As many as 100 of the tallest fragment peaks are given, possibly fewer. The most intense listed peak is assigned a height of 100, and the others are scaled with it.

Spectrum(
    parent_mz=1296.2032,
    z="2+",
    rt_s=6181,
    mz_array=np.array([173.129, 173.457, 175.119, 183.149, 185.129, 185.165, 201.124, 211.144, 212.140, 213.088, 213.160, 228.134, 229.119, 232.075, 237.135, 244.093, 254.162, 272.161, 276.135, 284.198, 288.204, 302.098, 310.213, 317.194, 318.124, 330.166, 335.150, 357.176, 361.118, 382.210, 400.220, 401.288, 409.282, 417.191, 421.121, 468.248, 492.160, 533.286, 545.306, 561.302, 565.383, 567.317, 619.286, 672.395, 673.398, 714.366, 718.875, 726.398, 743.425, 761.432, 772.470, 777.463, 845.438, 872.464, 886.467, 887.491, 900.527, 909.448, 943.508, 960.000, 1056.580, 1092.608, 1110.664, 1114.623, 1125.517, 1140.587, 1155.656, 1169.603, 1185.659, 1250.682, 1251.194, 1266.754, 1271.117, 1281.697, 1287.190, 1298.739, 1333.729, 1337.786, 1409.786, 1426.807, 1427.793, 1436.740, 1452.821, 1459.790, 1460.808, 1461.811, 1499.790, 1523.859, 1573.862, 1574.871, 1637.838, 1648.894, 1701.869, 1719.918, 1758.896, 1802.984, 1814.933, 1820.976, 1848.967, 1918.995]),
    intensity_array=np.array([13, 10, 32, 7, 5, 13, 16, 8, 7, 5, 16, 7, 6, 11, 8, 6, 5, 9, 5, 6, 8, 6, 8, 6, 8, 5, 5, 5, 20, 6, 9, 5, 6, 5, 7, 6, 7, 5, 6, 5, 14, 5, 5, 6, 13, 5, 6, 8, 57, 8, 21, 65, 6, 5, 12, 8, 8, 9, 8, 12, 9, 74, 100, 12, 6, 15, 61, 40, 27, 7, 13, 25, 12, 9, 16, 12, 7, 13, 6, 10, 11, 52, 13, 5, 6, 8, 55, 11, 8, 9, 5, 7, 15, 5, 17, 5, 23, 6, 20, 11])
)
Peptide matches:
#1 VIVPRPDISDSAADVLAEPIVVC[Carbamidomethyl]R (99%)
Elemental formula: C113H191N31O36S
Calculated monoisotopic mass: 2590.3789 Da
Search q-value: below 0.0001
Source protein: 3-aminobutyryl-CoA ammonia lyase (kal, Q8RHX1)
Protein positions: 89-112
Stretches of unproven order: V1-I2, P6-D7, I8-D10, S11-A12, A13-D14, P19-I20
Peak identities: {"175.119": "y1+", "335.150": "y2+", "533.286": "y4+", "743.425": "y6+", "872.464": "y7+", "943.508": "y8+", "1056.580": "y9+", "1155.656": "y10+", "1499.790": "y14+", "1814.933": "y17+", "1140.587": "y21++", "213.160": "b2+", "409.282": "b4+", "565.383": "b5+", "777.463": "b7+", "1092.608": "b10+", "1250.682": "b12+", "1436.740": "b14+", "718.875": "b14++", "1648.894": "b16+", "1719.918": "b17+", "1848.967": "b18+", "318.124": "y2-NH3+", "417.191": "y3-NH3+", "726.398": "y6-NH3+", "185.165": "a2+", "1820.976": "a18+", "1287.190": "precursor-H2O++", "183.149": "internal PI-CO", "185.129": "internal LA", "211.144": "internal PI", "213.088": "internal PD", "229.119": "internal DI", "254.162": "internal PR", "284.198": "internal VLA", "310.213": "internal IVP", "357.176": "internal AADV"}
Probably co-isolated: SLAQFQNTQFQIANLDVKVEAAR (2+, m/z 1296.18): b2+ 201.124, b3+ 272.161, y3+ 317.194, b4+ 400.220, y5+ 545.306, y6+ 673.398, y7+ 772.470, y8+ 887.491, y10+ 1114.623, y11+ 1185.659, y12+ 1298.739, y13+ 1426.807, y14+ 1573.862, y16+ 1802.984

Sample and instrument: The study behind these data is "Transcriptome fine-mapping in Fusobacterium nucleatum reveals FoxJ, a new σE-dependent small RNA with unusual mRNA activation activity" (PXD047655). The biological source of the sample is Fusobacterium nucleatum subsp. nucleatum ATCC 23726. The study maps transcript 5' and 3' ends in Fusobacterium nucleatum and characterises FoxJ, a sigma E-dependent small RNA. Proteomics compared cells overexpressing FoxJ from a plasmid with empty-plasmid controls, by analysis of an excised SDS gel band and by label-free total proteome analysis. Digestion enzyme: trypsin. Setup: Orbitrap Fusion, HCD.